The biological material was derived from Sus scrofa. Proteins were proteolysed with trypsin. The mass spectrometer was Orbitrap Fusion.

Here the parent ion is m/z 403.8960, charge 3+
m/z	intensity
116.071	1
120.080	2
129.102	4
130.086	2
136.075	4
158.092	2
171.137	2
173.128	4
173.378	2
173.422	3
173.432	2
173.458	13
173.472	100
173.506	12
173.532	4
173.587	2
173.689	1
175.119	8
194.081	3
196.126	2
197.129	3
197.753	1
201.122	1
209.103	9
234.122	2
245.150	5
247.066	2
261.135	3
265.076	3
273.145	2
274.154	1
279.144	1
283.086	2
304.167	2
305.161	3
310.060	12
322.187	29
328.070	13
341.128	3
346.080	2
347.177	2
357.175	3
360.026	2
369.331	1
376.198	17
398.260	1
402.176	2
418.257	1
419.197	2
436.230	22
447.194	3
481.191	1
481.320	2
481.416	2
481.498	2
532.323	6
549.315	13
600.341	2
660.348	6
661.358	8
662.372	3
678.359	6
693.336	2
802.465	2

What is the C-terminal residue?
That is arginine (R).

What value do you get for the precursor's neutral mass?
It comes to 1208.666 Da, via (m/z − 1.00728) × 3.

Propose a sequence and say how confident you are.
AHLPLEINFR
Match probability: 0.99

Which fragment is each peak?
imm. F = 120.08, y1-NH3 = 158.09, y1 = 175.12, b2 = 209.10, y2-NH3 = 305.16, b3 = 322.19, internal-EIN = 357.18, y3 = 436.23, b5 = 532.32, y4 = 549.32, y5-H2O = 660.35, y5 = 678.36

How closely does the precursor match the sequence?
The computed m/z is 403.8961; the error is therefore -0.3 ppm.